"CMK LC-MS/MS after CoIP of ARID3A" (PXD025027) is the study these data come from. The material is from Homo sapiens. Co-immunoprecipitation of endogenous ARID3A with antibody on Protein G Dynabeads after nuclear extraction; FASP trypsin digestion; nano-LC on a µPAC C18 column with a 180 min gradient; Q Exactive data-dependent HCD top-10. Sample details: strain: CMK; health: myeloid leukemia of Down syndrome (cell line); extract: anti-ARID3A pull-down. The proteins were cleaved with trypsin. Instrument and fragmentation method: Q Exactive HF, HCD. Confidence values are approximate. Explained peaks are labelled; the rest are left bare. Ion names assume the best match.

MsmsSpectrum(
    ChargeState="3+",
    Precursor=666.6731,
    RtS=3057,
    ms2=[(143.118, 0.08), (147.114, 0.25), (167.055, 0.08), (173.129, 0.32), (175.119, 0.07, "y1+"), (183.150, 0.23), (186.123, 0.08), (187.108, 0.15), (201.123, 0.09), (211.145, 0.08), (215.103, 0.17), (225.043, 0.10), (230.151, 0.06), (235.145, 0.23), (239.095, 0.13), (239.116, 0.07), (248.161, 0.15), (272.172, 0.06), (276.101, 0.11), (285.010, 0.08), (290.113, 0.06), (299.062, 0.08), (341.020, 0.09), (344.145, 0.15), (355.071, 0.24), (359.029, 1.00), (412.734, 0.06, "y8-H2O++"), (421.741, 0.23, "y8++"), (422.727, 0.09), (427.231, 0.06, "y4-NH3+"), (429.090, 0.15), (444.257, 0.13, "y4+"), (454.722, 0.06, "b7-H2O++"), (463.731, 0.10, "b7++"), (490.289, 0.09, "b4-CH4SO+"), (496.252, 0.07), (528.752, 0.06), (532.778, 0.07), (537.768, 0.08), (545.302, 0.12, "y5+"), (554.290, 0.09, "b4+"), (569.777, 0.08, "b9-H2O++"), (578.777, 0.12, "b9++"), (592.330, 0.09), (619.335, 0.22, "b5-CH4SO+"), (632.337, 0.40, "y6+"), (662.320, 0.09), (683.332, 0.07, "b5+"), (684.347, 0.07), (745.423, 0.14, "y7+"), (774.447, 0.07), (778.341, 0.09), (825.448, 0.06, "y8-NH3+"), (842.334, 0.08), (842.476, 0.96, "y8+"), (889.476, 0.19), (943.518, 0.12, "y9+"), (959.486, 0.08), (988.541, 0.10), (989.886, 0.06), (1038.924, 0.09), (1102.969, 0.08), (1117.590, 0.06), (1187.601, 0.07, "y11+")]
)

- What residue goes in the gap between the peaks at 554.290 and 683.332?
  A difference of 129.042 is observed; it matches glutamate (E), residue mass 129.043.

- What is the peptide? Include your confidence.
  RM[Oxidation]HIEKDETPLSTPTAR
Chance of being right: 98%
Close rivals: n/a

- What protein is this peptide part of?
  Dachshund homolog 1 (DACH1, Q9UI36), residues 570 to 586.

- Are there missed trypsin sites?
  2 missed, following R1 and K6.